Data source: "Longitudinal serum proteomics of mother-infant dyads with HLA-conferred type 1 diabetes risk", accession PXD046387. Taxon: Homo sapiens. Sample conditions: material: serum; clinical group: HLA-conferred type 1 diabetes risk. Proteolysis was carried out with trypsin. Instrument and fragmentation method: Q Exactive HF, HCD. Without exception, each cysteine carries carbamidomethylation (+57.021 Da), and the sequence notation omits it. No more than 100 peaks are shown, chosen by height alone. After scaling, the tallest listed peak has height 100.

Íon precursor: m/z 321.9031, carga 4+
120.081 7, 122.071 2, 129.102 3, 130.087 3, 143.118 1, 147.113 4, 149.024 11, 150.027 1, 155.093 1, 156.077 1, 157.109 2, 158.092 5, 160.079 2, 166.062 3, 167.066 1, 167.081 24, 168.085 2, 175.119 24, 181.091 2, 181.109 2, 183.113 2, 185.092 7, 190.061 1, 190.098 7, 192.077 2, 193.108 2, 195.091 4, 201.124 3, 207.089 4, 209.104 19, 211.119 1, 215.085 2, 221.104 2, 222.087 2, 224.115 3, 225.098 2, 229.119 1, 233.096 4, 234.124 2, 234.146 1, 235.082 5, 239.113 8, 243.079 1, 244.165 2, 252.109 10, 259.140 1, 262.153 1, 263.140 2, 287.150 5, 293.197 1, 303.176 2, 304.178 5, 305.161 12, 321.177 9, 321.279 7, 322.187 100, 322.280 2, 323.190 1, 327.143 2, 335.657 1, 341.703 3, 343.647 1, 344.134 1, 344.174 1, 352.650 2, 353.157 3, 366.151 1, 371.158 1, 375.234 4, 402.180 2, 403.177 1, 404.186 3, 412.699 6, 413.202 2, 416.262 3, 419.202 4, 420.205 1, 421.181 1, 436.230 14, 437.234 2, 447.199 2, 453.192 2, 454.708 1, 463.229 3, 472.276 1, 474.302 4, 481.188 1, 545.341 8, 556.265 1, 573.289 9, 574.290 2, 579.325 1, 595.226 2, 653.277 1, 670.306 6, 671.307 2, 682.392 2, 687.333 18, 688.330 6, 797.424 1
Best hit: VEMTHNHNFR
Posterior probability: 0.99
Modifications: none; Formula: C54H81N19O16S; Calculated mass: 1283.5829 Da; Precursor error: +0.3 ppm; Intensity explained: 30%; Cleavages seen: 7 of 9; From protein: Heparin cofactor 2 (SERPIND1, P05546); Position in protein: 305-314; Organism: Homo sapiens; Observed mass: 1283.583 Da; Order not fixed by the main ion series: V1-E2, N8-F9
Identified fragments: y1 at 175.119; y5 at 687.333; y3 at 436.230; y2-NH3 at 305.161; y4 at 573.289; Imm-F at 120.081; y6^2 at 412.699; y5-NH3 at 670.306; y1-NH3 at 158.092; y4^2 at 287.150; y2-H2O at 304.178; y3-NH3 at 419.202; a2 at 201.124; y7^2 at 463.229; THN internal at 353.157; y6-NH3^2 at 404.186; y4+i at 574.290; y6^2+i at 413.202; y3+i at 437.234; y5-NH3+i at 671.307; y1-H2O at 157.109; b2 at 229.119; y3-NH3+i at 420.205; y4-NH3 at 556.265; y5^2 at 344.174; y7-NH3^2 at 454.708; y5-NH3^2 at 335.657; NHN internal at 366.151